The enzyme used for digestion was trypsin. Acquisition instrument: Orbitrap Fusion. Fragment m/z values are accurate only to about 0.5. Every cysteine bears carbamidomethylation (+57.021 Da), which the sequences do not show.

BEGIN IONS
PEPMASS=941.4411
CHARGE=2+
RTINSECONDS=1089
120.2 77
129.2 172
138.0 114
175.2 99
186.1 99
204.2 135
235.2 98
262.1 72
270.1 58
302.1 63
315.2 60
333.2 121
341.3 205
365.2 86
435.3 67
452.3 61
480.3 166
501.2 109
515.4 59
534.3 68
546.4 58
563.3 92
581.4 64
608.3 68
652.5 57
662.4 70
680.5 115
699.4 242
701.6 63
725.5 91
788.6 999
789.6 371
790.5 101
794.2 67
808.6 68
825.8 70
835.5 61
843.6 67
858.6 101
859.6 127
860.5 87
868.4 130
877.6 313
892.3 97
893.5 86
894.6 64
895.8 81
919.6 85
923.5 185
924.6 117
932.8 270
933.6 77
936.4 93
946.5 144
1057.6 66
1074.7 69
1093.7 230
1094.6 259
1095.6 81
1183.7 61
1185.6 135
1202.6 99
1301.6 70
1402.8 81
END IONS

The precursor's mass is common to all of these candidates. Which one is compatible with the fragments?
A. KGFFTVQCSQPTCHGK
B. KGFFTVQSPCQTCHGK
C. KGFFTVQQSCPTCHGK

It's C: KGFFTVQQSCPTCHGK.

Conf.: almost certain
Identified fragments: 120.2 immonium F | 129.2 y1-H2O | 186.1 b2 | 204.2 y2 | 315.2 b3-H2O | 333.2 b3 | 341.3 y3 | 452.3 a4 | 480.3 b4 | 501.2 y4 | 563.3 b5-H2O | 581.4 b5 | 652.5 a6 | 662.4 b6-H2O | 680.5 b6 | 699.4 y6 | 808.6 b7 | 859.6 y7 | 860.5 y7 13C | 868.4 b15^2 or y15-H2O^2 | 877.6 y15^2 | 919.6 b8-NH3 | 932.8 prec-H2O^2 | 936.4 b8 | 946.5 y8 | 1057.6 y9-NH3 | 1074.7 y9 | 1183.7 b10 | 1185.6 y10-NH3 | 1202.6 y10 | 1301.6 y11 | 1402.8 y12